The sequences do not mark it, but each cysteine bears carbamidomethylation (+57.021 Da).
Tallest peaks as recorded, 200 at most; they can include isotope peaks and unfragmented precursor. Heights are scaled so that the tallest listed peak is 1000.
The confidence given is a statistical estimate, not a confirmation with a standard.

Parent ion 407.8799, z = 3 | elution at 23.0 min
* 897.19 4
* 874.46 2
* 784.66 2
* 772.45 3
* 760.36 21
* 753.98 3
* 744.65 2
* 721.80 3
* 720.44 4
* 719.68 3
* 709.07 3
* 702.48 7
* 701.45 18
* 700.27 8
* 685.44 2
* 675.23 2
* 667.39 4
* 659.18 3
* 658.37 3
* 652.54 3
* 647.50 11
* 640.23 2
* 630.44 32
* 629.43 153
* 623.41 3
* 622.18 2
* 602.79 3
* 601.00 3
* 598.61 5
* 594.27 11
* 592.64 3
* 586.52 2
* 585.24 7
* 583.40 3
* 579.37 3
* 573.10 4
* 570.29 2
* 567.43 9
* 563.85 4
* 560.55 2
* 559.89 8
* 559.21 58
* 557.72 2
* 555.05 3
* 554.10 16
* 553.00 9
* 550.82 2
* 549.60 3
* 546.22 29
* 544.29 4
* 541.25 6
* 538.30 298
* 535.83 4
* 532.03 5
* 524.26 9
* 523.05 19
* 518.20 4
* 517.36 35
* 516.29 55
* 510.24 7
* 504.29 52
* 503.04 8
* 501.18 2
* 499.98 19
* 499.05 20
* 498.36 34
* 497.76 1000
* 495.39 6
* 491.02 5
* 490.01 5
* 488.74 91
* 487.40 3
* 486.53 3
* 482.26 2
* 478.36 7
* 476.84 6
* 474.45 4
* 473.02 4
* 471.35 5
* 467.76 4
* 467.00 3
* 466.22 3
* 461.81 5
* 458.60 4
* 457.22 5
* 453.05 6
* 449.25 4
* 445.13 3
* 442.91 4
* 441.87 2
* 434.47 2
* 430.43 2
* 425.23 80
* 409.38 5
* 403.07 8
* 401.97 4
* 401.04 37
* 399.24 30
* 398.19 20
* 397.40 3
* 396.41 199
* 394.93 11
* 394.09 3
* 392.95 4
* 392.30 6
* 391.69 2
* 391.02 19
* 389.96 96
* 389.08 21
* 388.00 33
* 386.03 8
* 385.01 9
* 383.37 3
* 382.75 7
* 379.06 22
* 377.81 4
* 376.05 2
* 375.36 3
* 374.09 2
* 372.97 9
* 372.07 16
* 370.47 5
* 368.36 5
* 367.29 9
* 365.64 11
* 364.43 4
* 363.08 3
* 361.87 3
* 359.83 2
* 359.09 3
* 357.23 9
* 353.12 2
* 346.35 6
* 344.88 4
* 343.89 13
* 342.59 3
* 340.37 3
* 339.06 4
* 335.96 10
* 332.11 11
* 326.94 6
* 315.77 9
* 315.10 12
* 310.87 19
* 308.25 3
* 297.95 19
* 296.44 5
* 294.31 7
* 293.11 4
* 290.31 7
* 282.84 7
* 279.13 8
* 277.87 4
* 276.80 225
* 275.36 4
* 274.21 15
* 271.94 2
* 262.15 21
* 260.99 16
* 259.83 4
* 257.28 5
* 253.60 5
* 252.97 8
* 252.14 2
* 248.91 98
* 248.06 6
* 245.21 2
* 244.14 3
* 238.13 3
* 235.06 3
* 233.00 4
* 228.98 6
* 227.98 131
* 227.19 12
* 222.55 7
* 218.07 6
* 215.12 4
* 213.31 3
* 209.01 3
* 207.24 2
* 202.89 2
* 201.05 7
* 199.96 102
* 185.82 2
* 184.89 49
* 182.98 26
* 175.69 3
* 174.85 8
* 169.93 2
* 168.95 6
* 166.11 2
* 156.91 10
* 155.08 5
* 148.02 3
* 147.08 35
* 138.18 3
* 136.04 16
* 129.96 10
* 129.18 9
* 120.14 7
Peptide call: NLPHLEDEVR
Match confidence: probable
Mods: none
Mass error: +2.4 ppm
Explained intensity: 38%
Protein match: 2-alkenal reductase (Amuc_0669, B2UPX1)
Position in protein: 148-157
Matched peaks: y6 at 760.36 | y8²⁺ at 497.76 | b2 at 227.98 | y5-H2O at 629.43 | y8-H2O²⁺ at 488.74 | a2 at 199.96 | y5-H2O isotope at 630.44

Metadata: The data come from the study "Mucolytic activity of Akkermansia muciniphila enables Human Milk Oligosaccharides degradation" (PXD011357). Sample: Akkermansia muciniphila ATCC BAA-835. Cell pellets lysed in SDS/DTT buffer by sonication; 40 µg protein run on a Bis-Tris gel, each lane cut into 3 slices, in-gel trypsin digestion; nLC-MS/MS on LTQ-Orbitrap XL, MaxQuant label-free quantification. Recorded for this sample: strain: Muc T (ATCC BAA-835); material: cells; genotype: wild type; medium: basal medium with 0.5% purified mucin; time: 15 h. Protein cleavage by trypsin. Fragmented using CID. MS2 resolution: low (0.5 m/z tolerance).